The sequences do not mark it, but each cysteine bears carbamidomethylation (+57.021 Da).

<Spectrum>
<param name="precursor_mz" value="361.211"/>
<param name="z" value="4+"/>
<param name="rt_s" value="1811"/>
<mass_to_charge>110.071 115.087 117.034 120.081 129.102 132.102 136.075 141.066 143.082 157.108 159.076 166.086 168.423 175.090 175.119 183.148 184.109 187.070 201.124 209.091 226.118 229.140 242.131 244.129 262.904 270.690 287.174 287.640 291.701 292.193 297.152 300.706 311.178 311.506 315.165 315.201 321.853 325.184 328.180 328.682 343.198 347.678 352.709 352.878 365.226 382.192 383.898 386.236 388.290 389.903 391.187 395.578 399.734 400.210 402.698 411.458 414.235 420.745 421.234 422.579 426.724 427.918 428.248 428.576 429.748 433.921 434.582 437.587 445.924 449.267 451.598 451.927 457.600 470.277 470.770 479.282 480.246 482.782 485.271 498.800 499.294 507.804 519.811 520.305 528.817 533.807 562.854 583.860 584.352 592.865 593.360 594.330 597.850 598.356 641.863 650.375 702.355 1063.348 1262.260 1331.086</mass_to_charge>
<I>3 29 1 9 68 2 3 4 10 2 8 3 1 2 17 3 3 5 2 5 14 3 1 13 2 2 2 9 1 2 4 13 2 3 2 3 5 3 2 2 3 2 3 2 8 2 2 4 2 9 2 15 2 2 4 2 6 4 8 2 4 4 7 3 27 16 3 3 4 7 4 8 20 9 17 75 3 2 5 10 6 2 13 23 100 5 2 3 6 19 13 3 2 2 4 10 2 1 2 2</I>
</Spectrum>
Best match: AADKVVEEIRRR - 0.99
Elemental formula: C60H108N22O19
Protein: Peroxisomal multifunctional enzyme type 2 (HSD17B4, P51659)
Residues: 54-65
Organism: Homo sapiens
Precursor neutral mass: 1440.815 Da
Peak assignments:
a2: 115.087
b2: 143.082
y1-H2O: 157.108
int AD-CO: 159.076
y1: 175.119
int AD: 187.070
int DK: 244.129
y4-NH3(2+): 292.193
y4(2+): 300.706
int ADK: 315.165
int DKV: 343.198
y8(3+): 352.878
y5(2+): 365.226
y9(3+): 395.578
int ADKV: 414.235
y6-H2O(2+): 420.745
y6-NH3(2+): 421.234
y6(2+): 429.748
y10(3+): 433.921
y11(3+): 457.600
y7-H2O(2+): 470.277
y7-NH3(2+): 470.770
y7(2+): 479.282
b5: 485.271
y8-H2O(2+): 519.811
y8-NH3(2+): 520.305
y8(2+): 528.817
y9-H2O(2+): 583.860
y9-NH3(2+): 584.352
y9(2+): 592.865
y10-NH3(2+): 641.863
y10(2+): 650.375

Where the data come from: organism=Homo sapiens. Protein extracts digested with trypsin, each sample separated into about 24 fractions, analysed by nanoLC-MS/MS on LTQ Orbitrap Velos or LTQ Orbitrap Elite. Spectra were acquired by HCD fragmentation.